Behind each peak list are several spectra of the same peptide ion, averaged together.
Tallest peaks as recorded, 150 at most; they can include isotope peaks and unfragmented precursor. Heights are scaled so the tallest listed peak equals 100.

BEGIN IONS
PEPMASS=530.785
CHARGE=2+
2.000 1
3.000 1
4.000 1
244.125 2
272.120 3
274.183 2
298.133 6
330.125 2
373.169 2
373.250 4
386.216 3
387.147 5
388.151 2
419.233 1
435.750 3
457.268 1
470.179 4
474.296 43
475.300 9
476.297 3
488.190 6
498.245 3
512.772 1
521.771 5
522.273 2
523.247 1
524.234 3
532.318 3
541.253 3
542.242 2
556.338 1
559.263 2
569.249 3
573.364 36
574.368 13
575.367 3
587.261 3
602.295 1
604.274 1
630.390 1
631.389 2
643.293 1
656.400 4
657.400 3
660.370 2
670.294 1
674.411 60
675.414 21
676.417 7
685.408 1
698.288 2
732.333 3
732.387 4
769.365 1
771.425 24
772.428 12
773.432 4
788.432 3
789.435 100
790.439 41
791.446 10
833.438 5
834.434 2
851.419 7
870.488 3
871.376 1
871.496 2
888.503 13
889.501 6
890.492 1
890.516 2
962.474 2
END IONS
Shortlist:
1. GDVDTVTVVR - 99%
Modified residues: none
Chemical formula: C44H77N13O17
Residues whose order the peaks leave open: G1-D2, V9-R10
Interpreted peaks:
* 274.183 = y2
* 373.250 = y3
* 474.296 = y4
* 573.364 = y5
* 674.411 = y6
* 789.435 = y7
* 888.503 = y8
* 272.120 = b3
* 387.147 = b4
* 488.190 = b5
* 587.261 = b6
* 457.268 = y4-NH3
* 556.338 = y5-NH3
* 656.400 = y6-H2O
* 771.425 = y7-H2O
* 386.216 = y7-H2O^2
* 870.488 = y8-H2O
* 435.750 = y8-H2O^2
* 470.179 = b5-H2O
* 569.249 = b6-H2O
* 670.294 = b7-H2O
* 769.365 = b8-H2O
* 244.125 = a3
* 559.263 = a6
* 521.771 = precursor-H2O^2
* 330.125 = internal DVD
* 388.151 = b4 iso1
* 475.300 = y4 iso1
* 476.297 = y4 iso2
* 522.273 = precursor-H2O^2 iso1
* 574.368 = y5 iso1
* 575.367 = y5 iso2
* 657.400 = y6-H2O iso1
* 675.414 = y6 iso1
* 676.417 = y6 iso2
* 772.428 = y7-H2O iso1
* 773.432 = y7-H2O iso2
* 790.439 = y7 iso1
* 791.446 = y7 iso2
* 871.496 = y8-H2O iso1
* 889.501 = y8 iso1
* 890.492 = y8 iso2
* 890.516 = y8 iso2

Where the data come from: The sample derives from Zea mays. How were the ions fragmented? By CID.